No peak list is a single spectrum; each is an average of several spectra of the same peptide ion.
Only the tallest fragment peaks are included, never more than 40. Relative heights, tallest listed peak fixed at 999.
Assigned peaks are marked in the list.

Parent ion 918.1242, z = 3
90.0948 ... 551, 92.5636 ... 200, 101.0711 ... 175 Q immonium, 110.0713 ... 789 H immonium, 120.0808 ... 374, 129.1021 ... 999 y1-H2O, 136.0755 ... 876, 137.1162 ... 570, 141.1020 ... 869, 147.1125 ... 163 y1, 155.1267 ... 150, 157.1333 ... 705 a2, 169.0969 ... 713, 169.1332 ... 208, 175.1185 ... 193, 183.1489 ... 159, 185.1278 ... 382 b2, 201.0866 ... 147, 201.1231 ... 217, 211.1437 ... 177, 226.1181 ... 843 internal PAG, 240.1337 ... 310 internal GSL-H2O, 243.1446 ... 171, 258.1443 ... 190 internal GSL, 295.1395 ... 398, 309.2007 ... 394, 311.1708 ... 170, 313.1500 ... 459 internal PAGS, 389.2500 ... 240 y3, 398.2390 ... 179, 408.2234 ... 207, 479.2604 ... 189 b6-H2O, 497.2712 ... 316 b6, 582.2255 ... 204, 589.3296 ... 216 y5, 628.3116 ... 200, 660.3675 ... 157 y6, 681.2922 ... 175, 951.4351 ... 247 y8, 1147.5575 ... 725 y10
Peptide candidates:
1. ALPAGSLAMIVGGHSQDPVC(cam)MAAENKK, 90%
Molecular formula: C116H194N34O37S3; Theoretical neutral mass: 2751.3506 Da; Intensity explained: 49%; Bonds covered: 8 of 26; Order not fixed by the main ion series: A1-L2, P3-S6, L7-D17, P18-V19, C20-M21, A23-E24, N25-K26

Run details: Sample source (organism): Escherichia coli. The data were collected using HCD fragmentation.